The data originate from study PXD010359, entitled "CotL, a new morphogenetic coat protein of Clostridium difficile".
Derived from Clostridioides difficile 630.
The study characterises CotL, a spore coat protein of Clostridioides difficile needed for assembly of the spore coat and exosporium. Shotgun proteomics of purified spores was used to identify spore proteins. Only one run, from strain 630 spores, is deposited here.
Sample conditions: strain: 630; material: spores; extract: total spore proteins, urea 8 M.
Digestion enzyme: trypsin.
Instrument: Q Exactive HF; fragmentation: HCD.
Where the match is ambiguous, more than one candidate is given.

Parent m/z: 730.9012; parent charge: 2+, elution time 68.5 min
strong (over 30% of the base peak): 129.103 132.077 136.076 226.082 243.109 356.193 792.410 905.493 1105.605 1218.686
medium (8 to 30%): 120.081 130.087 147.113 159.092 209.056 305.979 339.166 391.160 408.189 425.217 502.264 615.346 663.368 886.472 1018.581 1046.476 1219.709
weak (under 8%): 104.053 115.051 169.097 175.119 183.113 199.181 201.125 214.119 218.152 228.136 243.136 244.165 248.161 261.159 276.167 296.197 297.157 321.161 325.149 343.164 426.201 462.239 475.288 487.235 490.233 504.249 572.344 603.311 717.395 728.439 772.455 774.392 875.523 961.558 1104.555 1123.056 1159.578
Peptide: NQLSLLESTNLTK
Posterior probability: 0.99
Other possibilities: none
Formula: C62H109N17O23
Mass error: -0.3 ppm
Bond coverage: 9 of 12
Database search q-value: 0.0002
Source protein: DUF2520 domain-containing protein (CD630_15140, Q18C35)
Explained peaks:
m/z 243.109: b2
m/z 1105.605: y10
m/z 129.103: y1-H2O
m/z 905.493: y8
m/z 226.082: b2-NH3
m/z 792.410: y7
m/z 356.193: b3
m/z 1218.686: y11
m/z 147.113: y1
m/z 1018.581: y9
m/z 663.368: y6
m/z 425.217: b4-H2O
m/z 130.087: y1-NH3
m/z 339.166: b3-NH3
m/z 243.136: internal-LE
m/z 475.288: y4
m/z 426.201: b4-NH3
m/z 248.161: y2
m/z 774.392: y7-H2O
m/z 228.136: internal-NL
m/z 183.113: internal-LS-H2O
m/z 201.125: internal-LS